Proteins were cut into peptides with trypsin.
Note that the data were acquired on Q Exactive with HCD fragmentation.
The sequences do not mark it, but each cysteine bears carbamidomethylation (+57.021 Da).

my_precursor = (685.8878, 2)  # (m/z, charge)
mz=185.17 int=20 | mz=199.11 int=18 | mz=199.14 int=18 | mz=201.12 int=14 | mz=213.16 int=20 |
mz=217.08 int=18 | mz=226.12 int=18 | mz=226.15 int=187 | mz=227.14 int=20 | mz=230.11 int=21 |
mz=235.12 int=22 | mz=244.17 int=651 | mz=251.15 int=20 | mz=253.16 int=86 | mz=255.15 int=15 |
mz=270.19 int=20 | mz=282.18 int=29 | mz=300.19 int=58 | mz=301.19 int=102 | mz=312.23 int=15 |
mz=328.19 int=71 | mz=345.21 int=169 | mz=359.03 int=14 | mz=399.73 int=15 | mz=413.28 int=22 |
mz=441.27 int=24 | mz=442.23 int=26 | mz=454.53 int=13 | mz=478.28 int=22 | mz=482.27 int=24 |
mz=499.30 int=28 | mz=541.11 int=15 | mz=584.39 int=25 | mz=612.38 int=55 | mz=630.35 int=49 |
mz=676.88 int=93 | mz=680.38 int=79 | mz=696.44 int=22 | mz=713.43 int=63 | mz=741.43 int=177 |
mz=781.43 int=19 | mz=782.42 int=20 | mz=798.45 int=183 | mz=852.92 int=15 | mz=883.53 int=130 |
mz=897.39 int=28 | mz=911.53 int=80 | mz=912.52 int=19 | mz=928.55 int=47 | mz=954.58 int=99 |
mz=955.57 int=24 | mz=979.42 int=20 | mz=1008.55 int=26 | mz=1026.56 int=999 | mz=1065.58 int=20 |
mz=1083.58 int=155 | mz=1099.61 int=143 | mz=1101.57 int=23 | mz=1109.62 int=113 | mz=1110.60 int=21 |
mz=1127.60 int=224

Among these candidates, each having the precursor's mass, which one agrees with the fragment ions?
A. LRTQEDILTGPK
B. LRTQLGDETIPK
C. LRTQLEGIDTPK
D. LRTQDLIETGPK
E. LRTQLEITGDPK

Pick C, LRTQLEGIDTPK. Matching b and y ions: 6 for A, 6 for B, 13 for C, 6 for D and 10 for E.

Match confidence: 99%
Identified fragments:
  1026.56 b9
  244.17 y2
  1127.60 b10
  226.15 y2-H2O
  798.45 b7
  741.43 b6
  345.21 y3
  1099.61 a10
  883.53 a8
  676.88 parent-H2O++
  253.16 b2-NH3
  911.53 b8
  328.19 y3-NH3
  713.43 a6
  612.38 b5
  630.35 y6
  499.30 b4
  1008.55 b9-H2O
  442.23 y4-H2O
  482.27 b4-NH3
  1101.57 y10
  230.11 int. TQ
  270.19 b2
  227.14 y2-NH3
  199.11 int. TP
  217.08 int. DT
  399.73 b7++